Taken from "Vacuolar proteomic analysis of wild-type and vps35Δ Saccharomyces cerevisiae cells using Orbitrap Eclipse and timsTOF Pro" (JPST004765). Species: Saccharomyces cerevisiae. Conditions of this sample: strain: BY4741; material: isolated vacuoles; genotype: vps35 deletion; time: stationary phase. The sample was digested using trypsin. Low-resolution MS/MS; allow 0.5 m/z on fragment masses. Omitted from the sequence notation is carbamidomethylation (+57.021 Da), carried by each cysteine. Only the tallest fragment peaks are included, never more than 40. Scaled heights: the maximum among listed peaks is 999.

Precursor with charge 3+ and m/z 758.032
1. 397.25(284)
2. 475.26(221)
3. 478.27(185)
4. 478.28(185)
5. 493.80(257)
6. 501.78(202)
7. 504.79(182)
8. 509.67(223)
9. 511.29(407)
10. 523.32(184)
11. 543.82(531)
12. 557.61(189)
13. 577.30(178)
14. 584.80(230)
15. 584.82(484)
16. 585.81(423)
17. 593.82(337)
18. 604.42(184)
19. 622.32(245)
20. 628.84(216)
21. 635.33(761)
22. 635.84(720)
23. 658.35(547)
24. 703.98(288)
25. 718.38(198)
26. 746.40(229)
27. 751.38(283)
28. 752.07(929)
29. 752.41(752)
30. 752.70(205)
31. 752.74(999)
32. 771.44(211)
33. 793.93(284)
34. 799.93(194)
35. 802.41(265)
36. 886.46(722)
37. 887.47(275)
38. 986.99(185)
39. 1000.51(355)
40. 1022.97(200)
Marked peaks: y3 (397.25), y4 (511.29), y5 (658.35), y6 (771.44), y7 (886.46), y9++ (543.82), b7 (802.41), b9 (1000.51), b10++ (593.82), b13++ (751.38), b10-H2O++ (584.82), b11-H2O++ (635.33), parent-H2O+++ (752.41), y7 M+1 (887.47)
Putative peptide: TSINRDDPTWTVDLFNSYK (90%)
Modifications: none; Formula: C101H150N26O34; Calculated mass: 2271.0808 Da; Share of listed intensity explained: 45%; Protein match: 1,3-beta-glucanosyltransferase GAS1 (GAS1, P22146); Position in protein: 123-141; Organism: Saccharomyces cerevisiae; Cleavage: one end was not made by the enzyme